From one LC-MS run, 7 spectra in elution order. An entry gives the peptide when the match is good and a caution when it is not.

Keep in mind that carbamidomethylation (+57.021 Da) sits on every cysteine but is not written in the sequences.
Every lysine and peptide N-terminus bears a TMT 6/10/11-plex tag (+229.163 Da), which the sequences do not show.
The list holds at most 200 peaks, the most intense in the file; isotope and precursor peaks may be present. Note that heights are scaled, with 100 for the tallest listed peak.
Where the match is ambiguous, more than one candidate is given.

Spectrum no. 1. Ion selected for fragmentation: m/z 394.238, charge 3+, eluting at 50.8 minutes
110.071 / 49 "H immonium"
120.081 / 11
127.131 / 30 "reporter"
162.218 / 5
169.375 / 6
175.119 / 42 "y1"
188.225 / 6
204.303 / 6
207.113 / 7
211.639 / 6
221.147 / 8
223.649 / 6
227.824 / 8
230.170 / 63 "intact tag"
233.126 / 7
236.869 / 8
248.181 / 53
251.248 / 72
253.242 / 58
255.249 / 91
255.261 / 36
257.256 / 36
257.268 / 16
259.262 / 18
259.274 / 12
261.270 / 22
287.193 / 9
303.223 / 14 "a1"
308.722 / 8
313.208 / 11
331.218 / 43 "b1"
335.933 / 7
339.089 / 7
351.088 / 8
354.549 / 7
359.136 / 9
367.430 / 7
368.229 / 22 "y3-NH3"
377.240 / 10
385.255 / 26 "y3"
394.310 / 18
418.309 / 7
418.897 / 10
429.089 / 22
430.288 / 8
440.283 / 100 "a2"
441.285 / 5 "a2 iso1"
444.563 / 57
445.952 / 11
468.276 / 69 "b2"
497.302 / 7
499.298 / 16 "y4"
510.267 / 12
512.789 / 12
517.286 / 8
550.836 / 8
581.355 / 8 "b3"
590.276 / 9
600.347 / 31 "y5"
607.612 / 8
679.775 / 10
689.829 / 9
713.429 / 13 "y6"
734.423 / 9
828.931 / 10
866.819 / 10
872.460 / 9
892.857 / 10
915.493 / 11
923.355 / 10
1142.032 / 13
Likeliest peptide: THITNPIR [high, 85%]
Elemental formula: C49[13C]4H90N15[15N]O14
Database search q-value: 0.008

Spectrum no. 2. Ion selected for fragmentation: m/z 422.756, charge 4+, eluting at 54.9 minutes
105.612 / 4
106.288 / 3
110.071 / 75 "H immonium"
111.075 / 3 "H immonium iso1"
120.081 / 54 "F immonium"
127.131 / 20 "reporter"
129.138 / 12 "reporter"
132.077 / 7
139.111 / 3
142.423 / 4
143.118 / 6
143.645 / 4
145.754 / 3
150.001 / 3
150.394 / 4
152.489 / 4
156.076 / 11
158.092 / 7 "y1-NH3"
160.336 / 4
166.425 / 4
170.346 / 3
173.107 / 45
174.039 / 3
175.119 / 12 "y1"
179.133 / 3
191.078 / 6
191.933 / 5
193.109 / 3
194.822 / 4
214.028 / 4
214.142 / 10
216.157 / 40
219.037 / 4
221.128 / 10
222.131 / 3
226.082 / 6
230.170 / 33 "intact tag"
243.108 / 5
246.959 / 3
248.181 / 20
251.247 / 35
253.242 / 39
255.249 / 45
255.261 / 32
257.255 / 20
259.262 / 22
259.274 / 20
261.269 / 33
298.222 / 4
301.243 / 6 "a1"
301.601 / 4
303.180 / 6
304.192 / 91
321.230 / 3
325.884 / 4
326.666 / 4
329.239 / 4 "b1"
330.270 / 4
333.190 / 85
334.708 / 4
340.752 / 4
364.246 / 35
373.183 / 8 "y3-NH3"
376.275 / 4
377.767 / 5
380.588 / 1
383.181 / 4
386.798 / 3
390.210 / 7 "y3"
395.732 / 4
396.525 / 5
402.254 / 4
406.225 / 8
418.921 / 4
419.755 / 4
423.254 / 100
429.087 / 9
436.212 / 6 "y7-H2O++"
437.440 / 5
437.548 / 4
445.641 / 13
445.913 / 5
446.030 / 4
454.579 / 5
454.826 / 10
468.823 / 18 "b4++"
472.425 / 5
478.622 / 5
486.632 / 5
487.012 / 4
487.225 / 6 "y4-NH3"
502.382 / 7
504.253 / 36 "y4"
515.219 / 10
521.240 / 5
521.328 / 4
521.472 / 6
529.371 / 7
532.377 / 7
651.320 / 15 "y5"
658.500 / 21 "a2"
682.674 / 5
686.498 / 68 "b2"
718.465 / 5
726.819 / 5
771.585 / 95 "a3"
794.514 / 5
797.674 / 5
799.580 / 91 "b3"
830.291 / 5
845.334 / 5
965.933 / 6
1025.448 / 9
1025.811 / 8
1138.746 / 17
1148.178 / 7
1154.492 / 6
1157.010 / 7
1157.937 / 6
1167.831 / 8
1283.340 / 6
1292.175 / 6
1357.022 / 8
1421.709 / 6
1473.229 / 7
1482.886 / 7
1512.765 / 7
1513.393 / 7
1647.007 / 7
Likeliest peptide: VKIHTFNQSR [very high, 99%]
Elemental formula: C70[13C]8H128N20[15N]2O19
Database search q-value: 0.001

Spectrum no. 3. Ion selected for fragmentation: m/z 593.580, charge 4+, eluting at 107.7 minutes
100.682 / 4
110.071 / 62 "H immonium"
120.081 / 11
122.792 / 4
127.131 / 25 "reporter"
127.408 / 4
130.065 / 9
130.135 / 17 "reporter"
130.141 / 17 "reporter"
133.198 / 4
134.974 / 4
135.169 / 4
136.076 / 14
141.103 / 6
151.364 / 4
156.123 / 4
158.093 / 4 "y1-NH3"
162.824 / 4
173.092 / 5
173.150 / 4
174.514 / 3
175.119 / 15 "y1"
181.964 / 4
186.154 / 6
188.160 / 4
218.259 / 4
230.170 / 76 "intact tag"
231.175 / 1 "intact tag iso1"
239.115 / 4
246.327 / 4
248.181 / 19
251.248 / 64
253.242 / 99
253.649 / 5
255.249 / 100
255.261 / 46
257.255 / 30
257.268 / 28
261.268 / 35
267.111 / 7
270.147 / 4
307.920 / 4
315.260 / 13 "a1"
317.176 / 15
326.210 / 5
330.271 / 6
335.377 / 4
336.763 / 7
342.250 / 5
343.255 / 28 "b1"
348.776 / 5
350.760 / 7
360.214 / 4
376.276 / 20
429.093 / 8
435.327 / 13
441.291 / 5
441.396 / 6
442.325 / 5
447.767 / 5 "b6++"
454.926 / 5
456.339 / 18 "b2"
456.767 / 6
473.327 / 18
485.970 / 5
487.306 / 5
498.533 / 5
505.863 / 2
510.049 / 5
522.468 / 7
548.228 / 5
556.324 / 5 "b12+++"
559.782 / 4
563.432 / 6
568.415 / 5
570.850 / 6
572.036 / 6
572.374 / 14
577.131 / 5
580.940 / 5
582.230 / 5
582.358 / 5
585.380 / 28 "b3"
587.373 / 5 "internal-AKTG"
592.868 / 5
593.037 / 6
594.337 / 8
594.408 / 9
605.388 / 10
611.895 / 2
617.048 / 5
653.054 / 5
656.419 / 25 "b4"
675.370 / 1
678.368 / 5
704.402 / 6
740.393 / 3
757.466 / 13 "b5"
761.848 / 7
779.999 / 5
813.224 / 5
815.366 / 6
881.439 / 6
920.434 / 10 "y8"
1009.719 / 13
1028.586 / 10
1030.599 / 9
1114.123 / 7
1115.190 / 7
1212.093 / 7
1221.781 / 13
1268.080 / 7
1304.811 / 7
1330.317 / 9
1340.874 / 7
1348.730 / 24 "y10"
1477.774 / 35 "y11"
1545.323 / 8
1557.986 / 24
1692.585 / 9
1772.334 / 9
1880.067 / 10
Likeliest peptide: LIEATHEAKTGGWGTWR [very high, 98%]
Elemental formula: C102[13C]8H169N27[15N]2O29
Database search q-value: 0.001

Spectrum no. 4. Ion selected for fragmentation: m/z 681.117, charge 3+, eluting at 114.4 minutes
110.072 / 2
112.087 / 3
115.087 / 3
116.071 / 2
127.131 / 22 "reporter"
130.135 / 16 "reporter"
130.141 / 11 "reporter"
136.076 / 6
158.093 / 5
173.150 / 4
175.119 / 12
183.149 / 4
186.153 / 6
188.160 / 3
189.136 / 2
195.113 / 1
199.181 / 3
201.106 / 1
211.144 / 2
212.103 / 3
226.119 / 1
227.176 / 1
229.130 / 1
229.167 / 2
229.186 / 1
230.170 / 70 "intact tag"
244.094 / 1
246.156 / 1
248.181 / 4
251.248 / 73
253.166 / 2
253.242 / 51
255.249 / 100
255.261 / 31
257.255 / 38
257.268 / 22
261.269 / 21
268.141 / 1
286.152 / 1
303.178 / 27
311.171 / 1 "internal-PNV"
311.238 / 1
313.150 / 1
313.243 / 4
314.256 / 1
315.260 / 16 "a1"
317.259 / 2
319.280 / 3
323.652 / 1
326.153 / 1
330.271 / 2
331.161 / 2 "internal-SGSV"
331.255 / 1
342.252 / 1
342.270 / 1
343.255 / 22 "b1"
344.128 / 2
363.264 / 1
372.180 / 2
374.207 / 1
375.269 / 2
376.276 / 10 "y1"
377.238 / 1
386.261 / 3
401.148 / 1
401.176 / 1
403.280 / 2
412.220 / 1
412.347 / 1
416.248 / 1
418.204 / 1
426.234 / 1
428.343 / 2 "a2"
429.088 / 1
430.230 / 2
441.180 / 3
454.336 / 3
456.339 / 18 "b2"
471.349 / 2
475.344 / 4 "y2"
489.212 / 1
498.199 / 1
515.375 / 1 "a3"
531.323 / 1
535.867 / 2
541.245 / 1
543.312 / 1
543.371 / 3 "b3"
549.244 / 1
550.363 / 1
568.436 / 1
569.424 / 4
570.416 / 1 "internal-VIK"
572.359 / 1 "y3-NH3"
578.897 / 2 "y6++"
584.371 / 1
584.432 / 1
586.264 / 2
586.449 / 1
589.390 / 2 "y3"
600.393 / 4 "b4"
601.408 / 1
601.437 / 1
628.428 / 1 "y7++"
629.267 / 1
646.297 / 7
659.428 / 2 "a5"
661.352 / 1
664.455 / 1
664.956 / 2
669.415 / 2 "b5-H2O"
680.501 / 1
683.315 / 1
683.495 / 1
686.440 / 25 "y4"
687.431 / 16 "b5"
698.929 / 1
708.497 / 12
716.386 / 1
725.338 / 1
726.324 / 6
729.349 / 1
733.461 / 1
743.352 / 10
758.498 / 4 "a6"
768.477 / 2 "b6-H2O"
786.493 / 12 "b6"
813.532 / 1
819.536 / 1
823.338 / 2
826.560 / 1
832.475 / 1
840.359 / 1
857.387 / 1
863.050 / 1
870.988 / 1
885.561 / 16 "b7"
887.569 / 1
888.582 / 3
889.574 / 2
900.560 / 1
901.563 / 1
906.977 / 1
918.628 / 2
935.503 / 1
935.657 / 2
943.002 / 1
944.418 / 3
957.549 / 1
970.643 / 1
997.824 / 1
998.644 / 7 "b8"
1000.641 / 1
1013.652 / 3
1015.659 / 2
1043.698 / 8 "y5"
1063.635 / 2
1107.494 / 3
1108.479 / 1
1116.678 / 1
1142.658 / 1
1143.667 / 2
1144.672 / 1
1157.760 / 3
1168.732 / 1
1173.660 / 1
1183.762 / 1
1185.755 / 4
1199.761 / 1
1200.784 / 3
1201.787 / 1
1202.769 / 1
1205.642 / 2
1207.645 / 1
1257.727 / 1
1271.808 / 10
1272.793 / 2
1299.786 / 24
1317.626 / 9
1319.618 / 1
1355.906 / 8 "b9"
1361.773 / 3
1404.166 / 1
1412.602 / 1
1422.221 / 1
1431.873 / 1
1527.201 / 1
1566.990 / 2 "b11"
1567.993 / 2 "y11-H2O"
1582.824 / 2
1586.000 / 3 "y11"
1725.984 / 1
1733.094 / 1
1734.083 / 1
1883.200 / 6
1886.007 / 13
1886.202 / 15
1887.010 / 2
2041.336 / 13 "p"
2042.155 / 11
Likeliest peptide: ILSGSVVIKPNVK [very high, 99%]
Elemental formula: C86[13C]12H172N19[15N]3O23
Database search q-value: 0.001

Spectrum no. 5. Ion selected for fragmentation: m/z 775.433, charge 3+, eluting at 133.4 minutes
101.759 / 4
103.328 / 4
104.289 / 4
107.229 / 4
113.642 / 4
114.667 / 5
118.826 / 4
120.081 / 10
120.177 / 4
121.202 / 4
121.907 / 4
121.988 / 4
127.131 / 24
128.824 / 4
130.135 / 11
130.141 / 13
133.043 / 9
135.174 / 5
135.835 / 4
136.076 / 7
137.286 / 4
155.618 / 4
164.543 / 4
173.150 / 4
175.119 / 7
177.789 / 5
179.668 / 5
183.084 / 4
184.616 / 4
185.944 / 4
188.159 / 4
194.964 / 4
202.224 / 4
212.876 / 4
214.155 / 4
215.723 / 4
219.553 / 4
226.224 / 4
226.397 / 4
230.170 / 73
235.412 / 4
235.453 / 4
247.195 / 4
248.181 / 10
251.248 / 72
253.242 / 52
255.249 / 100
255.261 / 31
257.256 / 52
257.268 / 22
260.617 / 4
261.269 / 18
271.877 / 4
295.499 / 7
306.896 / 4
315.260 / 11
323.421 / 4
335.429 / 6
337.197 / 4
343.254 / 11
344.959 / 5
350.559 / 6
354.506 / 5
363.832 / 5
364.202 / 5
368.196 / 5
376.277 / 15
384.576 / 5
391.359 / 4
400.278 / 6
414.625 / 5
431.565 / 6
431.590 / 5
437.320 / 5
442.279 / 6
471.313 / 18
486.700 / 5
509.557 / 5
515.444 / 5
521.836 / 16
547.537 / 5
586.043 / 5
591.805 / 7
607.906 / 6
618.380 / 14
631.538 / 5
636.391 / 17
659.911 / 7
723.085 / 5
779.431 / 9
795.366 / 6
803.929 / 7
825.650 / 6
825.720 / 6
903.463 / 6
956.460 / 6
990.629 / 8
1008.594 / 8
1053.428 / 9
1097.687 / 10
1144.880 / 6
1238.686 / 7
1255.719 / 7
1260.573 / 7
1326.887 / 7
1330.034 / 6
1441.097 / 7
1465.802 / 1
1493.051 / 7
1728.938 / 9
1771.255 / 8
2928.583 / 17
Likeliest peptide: unidentified

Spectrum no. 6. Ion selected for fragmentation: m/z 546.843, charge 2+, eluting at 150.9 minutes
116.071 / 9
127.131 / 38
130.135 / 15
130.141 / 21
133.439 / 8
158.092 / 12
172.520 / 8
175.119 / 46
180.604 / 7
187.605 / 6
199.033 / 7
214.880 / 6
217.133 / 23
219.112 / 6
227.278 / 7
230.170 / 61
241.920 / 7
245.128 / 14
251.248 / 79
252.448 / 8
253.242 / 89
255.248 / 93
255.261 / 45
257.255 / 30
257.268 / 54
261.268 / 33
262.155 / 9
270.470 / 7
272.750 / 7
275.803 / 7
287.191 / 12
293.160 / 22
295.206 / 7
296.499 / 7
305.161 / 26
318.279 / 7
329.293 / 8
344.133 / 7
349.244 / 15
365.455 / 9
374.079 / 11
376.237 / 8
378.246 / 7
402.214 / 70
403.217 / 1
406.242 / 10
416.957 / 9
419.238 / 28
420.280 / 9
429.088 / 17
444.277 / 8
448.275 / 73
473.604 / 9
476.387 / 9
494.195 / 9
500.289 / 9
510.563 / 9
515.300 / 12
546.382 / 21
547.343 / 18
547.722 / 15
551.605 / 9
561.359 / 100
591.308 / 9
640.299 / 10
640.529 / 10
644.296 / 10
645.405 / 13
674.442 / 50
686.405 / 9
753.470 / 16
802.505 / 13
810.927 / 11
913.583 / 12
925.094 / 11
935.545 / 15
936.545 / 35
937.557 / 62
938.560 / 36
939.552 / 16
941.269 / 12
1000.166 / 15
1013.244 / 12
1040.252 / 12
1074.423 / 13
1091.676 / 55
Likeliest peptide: none found

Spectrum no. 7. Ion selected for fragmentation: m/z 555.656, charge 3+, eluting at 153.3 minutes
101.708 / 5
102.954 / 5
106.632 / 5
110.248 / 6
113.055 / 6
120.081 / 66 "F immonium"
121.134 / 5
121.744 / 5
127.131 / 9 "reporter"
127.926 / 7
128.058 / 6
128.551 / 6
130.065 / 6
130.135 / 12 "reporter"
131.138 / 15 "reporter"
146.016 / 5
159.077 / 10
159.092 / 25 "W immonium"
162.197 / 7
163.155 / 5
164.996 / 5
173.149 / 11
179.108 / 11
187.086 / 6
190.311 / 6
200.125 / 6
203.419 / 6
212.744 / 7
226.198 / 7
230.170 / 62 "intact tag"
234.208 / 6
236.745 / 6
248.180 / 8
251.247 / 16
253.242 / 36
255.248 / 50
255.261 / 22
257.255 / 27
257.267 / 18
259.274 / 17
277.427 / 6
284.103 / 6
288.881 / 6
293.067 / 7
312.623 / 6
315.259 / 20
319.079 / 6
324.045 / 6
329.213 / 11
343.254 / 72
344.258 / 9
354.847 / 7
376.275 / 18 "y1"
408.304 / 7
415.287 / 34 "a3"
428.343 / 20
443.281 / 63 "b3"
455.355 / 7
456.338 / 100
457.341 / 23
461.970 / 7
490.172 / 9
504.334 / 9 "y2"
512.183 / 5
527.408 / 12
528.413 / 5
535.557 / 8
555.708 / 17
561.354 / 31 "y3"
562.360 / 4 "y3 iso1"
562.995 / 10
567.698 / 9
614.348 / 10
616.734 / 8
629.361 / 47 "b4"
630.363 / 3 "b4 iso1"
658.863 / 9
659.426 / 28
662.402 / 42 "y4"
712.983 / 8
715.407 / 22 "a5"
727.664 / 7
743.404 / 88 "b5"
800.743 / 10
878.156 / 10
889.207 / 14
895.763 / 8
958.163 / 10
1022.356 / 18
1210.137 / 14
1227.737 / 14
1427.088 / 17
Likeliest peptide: GGVWNFLTGQK [high, 95%]
Elemental formula: C72[13C]8H123N17[15N]2O19
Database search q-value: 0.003

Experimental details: The analysed material came from Cyprinodon variegatus. The sample: run type: fraction series; material: liver; sex: male; TMT mix: 5 ethinyl estradiol 100 ng/L pools and 5 solvent control (DMSO) pools; time: 7 days exposure. Digestion: trypsin. The measurements were made on LTQ Orbitrap Elite.